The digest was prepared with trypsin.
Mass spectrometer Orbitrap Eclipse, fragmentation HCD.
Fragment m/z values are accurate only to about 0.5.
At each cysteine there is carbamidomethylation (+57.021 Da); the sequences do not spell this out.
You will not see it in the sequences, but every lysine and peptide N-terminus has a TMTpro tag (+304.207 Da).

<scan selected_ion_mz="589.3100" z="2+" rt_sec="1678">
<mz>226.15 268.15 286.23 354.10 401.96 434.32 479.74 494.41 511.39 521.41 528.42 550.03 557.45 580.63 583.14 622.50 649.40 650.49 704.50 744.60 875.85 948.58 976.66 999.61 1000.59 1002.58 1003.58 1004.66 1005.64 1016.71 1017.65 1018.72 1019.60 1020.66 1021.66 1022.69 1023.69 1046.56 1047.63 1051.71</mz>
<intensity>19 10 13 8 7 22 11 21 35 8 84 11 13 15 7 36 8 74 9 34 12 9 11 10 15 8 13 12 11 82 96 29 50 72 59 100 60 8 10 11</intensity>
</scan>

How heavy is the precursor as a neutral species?
The expression (m/z − 1.00728) × 2 evaluates to 1176.605 Da.

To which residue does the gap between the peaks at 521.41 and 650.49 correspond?
Here the gap is 129.08, a match for glutamate (E) with its residue mass of 129.04.

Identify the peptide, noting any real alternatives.
  ESEPQQR [98%]

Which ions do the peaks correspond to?
  528.42 y4
  650.49 b3
  622.50 a3
  744.60 y6
  434.32 b1
  580.63 prec-18^2
  1003.58 b6
  286.23 y2-17
  521.41 b2

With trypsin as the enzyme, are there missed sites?
No missed sites.

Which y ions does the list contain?
y4 and y6.

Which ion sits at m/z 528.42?
m/z 528.42, ion y4, the last 4 residues (PQQR), charge 1+.